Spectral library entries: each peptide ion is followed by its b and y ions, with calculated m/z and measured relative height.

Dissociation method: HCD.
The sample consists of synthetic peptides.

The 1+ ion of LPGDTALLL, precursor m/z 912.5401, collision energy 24
211.14  3 b2
383.19  8 b4
484.24  6 b5
555.28  41 b6
668.36  100 b7
702.40  3 y7
781.45  92 b8
799.46  19 y8

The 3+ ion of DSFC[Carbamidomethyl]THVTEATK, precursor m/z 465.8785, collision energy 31
147.11  19 y1
203.07  22 b2
248.16  15 y2
319.20  13 y3
393.21  25 y7 2+
443.74  30 y8 2+
448.24  5 y4
523.75  100 y9 2+
549.29  33 y5
597.28  75 y10 2+
640.80  13 y11 2+
648.36  30 y6
785.42  23 y7
886.46  24 y8
1046.49  4 y9

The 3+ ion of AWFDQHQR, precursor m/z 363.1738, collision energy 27
175.12  17 y1
220.62  6 y3 2+
258.12  24 b2
284.65  12 y4 2+
303.18  36 y2
342.16  40 y5 2+
415.70  100 y6 2+
440.24  39 y3
508.74  9 y7 2+
568.30  38 y4
683.32  47 y5
830.39  12 y6

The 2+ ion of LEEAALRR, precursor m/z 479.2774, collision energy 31
175.12  67 y1
243.13  56 b2
258.17  2 y4 2+
293.69  53 y5 2+
331.22  4 y2
358.21  100 y6 2+
372.18  12 b3
422.74  38 y7 2+
443.21  6 b4
444.30  8 y3
514.25  5 b5
515.34  10 y4
586.38  13 y5
627.33  1 b6
715.42  29 y6
783.44  26 b7
844.46  12 y7

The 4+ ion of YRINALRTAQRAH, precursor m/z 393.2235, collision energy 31
156.08  89 y1
160.59  5 b2 2+
227.11  13 y2
274.15  16 b4 2+
291.66  8 y5 2+
318.19  8 y8 3+
320.17  79 b2
341.87  11 y9 3+
342.18  8 y6 2+
383.21  16 y3
420.23  21 y7 2+
433.26  32 b3
444.26  21 b7 2+
448.59  100 b11 3+
469.61  29 y12 3+
472.27  26 b12 3+
476.78  47 y8 2+
494.79  11 b8 2+
511.27  18 y4
512.29  53 y9 2+
530.31  16 b9 2+
547.30  55 b4
569.32  68 y10 2+
582.31  13 y5
594.34  21 b10 2+
618.34  34 b5
625.86  13 y11 2+
683.36  16 y6

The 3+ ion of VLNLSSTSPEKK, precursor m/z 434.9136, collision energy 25
147.11  4 y1
213.16  25 b2
251.16  4 y4 2+
275.21  10 y2
294.67  2 y5 2+
327.20  6 b3
345.20  1 y6 2+
388.71  2 y7 2+
432.23  13 y8 2+
440.29  2 b4
488.77  18 y9 2+
501.30  17 y4
545.79  100 y10 2+
588.34  9 y5
602.33  61 y11 2+
689.38  9 y6
776.41  18 y7
863.45  52 y8
976.53  6 y9

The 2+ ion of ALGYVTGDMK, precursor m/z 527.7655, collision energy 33
147.11  5 y1
185.13  34 b2
242.15  17 b3
278.15  24 y2
393.18  5 y3
405.21  2 b4
450.20  14 y4
551.25  39 y5
650.32  39 y6
813.38  13 y7
870.40  100 y8
983.49  2 y9

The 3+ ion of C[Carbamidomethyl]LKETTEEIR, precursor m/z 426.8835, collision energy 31
175.12  46 y1
266.13  1 b4 2+
274.12  16 b2
288.20  84 y2
316.66  1 b5 2+
402.22  4 b3
417.25  80 y3
496.22  4 b8 2+
503.26  10 y8 2+
531.26  15 b4
546.29  100 y4
632.31  10 b5
647.34  32 y5
733.35  4 b6
748.38  11 y6
877.43  10 y7

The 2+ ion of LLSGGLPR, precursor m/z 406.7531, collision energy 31
175.12  2 y1
227.18  8 b2
272.17  6 y2
314.21  1 b3
385.26  1 y3
442.28  5 y4
499.30  13 y5
586.33  100 y6
699.41  14 y7

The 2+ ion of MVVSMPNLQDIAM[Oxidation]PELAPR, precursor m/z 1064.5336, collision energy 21
231.12  10 b2
272.17  27 y2
330.18  9 b3
343.21  28 y3
417.22  14 b4
456.29  5 y4
548.26  21 b5
682.39  64 y6
790.91  94 y14 2+
829.42  17 y7
856.43  19 y15 2+
872.44  7 b8
899.94  21 y16 2+
900.46  42 y8
949.48  16 y17 2+
1000.50  5 b9
1013.54  12 y9
1128.57  19 y10
1256.63  19 y11
1446.68  18 b13
1483.76  7 y13
1580.81  100 y14
1785.86  9 b16
1798.88  6 y16
1856.90  7 b17

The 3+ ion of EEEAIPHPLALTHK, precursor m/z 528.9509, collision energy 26
147.11  1 y1
259.09  5 b2
390.24  4 y7 2+
458.77  19 y8 2+
507.30  100 y9 2+
563.84  39 y10 2+
569.34  1 y5
599.36  26 y11 2+
663.88  27 y12 2+
728.40  2 y13 2+
779.48  30 y7
1013.59  3 y9

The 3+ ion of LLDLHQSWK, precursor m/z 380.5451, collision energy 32
147.11  58 y1
227.18  7 b2
333.19  21 y2
342.20  5 b3
343.17  100 y5 2+
399.72  40 y6 2+
420.22  35 y3
457.23  39 y7 2+
513.77  17 y8 2+
548.28  43 y4
685.34  56 y5
798.43  16 y6
913.45  18 y7